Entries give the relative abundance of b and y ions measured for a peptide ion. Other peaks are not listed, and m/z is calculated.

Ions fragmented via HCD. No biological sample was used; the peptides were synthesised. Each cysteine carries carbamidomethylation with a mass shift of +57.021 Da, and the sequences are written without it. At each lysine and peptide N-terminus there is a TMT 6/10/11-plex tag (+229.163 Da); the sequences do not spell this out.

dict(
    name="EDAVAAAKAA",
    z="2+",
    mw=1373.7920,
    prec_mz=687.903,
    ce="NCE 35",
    mz=[359.213, 474.240, 518.350, 545.277, 589.387, 607.861, 643.379, 644.345, 660.424, 715.382, 731.461, 786.419, 830.530, 857.457, 901.567, 1016.594],
    abundance=[29, 100, 17, 37, 25, 57, 45, 53, 28, 36, 41, 30, 19, 25, 46, 20],
    label=["b1", "b2", "y3", "b3", "y4", "b8^2+", "b9^2+", "b4", "y5", "b5", "y6", "b6", "y7", "b7", "y8", "y9"]
)

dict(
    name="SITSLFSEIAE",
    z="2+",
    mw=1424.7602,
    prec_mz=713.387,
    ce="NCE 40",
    mz=[148.060, 219.098, 317.202, 430.286, 531.334, 618.366, 731.450, 878.518, 965.551, 1094.593],
    abundance=[27, 25, 12, 17, 21, 77, 100, 24, 16, 18],
    label=["y1", "y2", "b1", "b2", "b3", "b4", "b5", "b6", "b7", "b8"]
)

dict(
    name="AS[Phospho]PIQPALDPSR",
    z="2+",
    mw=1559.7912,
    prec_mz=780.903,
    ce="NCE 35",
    mz=[175.119, 301.207, 359.204, 468.206, 474.231, 678.343, 755.405, 806.401, 883.463, 1093.600, 1202.602],
    abundance=[13, 10, 100, 6, 1, 3, 7, 4, 2, 15, 2],
    label=["y1", "b1", "y3", "b2", "y4", "b4", "y7", "b5", "y8", "y10", "b9"]
)

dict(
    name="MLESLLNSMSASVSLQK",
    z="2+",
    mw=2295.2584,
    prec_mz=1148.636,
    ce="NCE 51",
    mz=[361.211, 376.276, 474.295, 504.334, 603.337, 617.418, 690.369, 704.450, 803.453, 916.538, 1030.580],
    abundance=[100, 12, 42, 5, 64, 2, 48, 2, 15, 5, 3],
    label=["b1", "y1", "b2", "y2", "b3", "y3", "b4", "y4", "b5", "b6", "b7"]
)

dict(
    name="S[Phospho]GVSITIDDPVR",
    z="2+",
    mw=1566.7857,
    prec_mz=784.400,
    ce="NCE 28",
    mz=[175.119, 371.240, 397.169, 486.267, 553.258, 601.294, 753.375, 815.426, 928.510, 1015.542, 1082.533, 1114.610, 1171.632, 1197.560],
    abundance=[13, 100, 9, 24, 7, 2, 2, 4, 2, 5, 8, 1, 6, 13],
    label=["y1", "y3", "b1", "y4", "b3", "y5", "b5", "y7", "y8", "y9", "b8", "y10", "y11", "b9"]
)

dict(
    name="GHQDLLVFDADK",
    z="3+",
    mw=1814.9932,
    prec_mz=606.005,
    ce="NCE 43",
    mz=[212.629, 276.658, 287.192, 334.172, 376.276, 390.714, 424.251, 447.256, 491.303, 552.309, 562.340, 667.336, 677.367, 780.420, 824.435, 893.504],
    abundance=[2, 7, 2, 100, 14, 16, 10, 2, 4, 1, 6, 9, 4, 3, 3, 1],
    label=["b2^2+", "b3^2+", "b1", "b4^2+", "y1", "b5^2+", "b2", "b6^2+", "y2", "b3", "y3", "b4", "y4", "b5", "y5", "b6"]
)

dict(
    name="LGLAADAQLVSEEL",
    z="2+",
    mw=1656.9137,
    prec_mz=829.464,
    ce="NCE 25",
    mz=[132.102, 261.145, 390.187, 477.219, 513.360, 576.288, 584.397, 655.434, 689.372, 770.461, 841.498, 969.557, 1082.641, 1181.709, 1268.741, 1397.784],
    abundance=[7, 25, 7, 22, 9, 11, 11, 16, 7, 31, 16, 95, 73, 100, 16, 13],
    label=["y1", "y2", "y3", "y4", "b3", "y5", "b4", "b5", "y6", "b6", "b7", "b8", "b9", "b10", "b11", "b12"]
)

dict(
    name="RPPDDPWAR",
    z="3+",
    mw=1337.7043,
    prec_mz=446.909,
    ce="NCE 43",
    mz=[175.119, 193.639, 242.166, 246.156, 265.148, 290.692, 348.206, 386.271, 405.719, 428.701, 432.235, 454.245, 477.227, 529.288, 547.285, 644.315, 695.404, 759.342, 810.431, 856.395, 953.448],
    abundance=[47, 3, 2, 15, 7, 5, 53, 6, 88, 2, 20, 10, 2, 100, 2, 3, 2, 2, 3, 2, 2],
    label=["y1", "b1^2+", "b2^2+", "y2", "y4^2+", "b3^2+", "b4^2+", "b1", "b5^2+", "y7^2+", "y3", "b6^2+", "y8^2+", "y4", "b7^2+", "y5", "b4", "y6", "b5", "y7", "y8"]
)

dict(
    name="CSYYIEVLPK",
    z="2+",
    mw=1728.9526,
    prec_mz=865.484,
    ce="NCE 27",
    mz=[376.276, 390.201, 473.328, 477.233, 586.413, 640.296, 685.481, 803.360, 814.524, 916.444, 927.608, 1045.486, 1090.671, 1144.555, 1253.734, 1257.639, 1340.766],
    abundance=[6, 12, 100, 8, 18, 11, 8, 15, 11, 11, 6, 12, 4, 16, 2, 19, 3],
    label=["y1", "b1", "y2", "b2", "y3", "b3", "y4", "b4", "y5", "b5", "y6", "b6", "y7", "b7", "y8", "b8", "y9"]
)

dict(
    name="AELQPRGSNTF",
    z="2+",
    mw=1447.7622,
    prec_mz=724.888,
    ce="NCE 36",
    mz=[166.086, 267.134, 301.207, 430.250, 462.777, 491.288, 534.804, 543.334, 591.825, 642.349, 671.393, 681.331, 768.445, 778.384, 906.443, 1019.527, 1148.569, 1182.643],
    abundance=[6, 10, 29, 59, 21, 3, 2, 50, 11, 11, 100, 3, 3, 24, 9, 22, 16, 1],
    label=["y1", "y2", "b1", "b2", "b6^2+", "b7^2+", "b8^2+", "b3", "b9^2+", "b10^2+", "b4", "y6", "b5", "y7", "y8", "y9", "y10", "b9"]
)

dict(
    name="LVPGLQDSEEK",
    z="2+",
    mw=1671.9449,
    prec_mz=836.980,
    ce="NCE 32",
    mz=[343.254, 376.276, 442.323, 505.318, 596.397, 616.322, 634.361, 665.856, 709.481, 721.393, 952.567, 964.478, 1077.562, 1134.584, 1168.641, 1231.637, 1297.684, 1330.705],
    abundance=[78, 16, 100, 12, 4, 22, 4, 6, 4, 30, 9, 9, 6, 9, 3, 99, 3, 13],
    label=["b1", "y1", "b2", "y2", "b4", "y9^2+", "y3", "y10^2+", "b5", "y4", "b7", "y6", "y7", "y8", "b9", "y9", "b10", "y10"]
)

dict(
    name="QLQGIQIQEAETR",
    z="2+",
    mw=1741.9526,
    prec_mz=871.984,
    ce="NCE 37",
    mz=[175.119, 276.167, 358.229, 405.209, 471.313, 476.246, 599.371, 605.289, 656.393, 733.348, 769.477, 846.432, 897.536, 974.490, 1010.620, 1087.574, 1138.678, 1144.596, 1267.721, 1272.654, 1338.758, 1385.738, 1467.800],
    abundance=[33, 64, 100, 4, 39, 33, 35, 8, 42, 11, 32, 10, 38, 13, 12, 5, 6, 26, 5, 18, 2, 23, 3],
    label=["y1", "y2", "b1", "y3", "b2", "y4", "b3", "y5", "b4", "y6", "b5", "y7", "b6", "y8", "b7", "y9", "b8", "y10", "b9", "y11", "b10", "y12", "b11"]
)

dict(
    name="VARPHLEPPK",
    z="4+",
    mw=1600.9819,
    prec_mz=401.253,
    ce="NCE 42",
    mz=[237.168, 264.168, 278.692, 285.694, 327.218, 329.239, 376.276, 395.748, 400.276, 452.290, 473.328, 516.811, 556.377, 570.381, 653.430, 790.489],
    abundance=[12, 2, 11, 7, 6, 10, 79, 93, 7, 13, 100, 12, 4, 7, 6, 3],
    label=["y2^2+", "b5^3+", "b3^2+", "y3^2+", "b4^2+", "b1", "y1", "b5^2+", "b2", "b6^2+", "y2", "b7^2+", "b3", "y3", "b4", "b5"]
)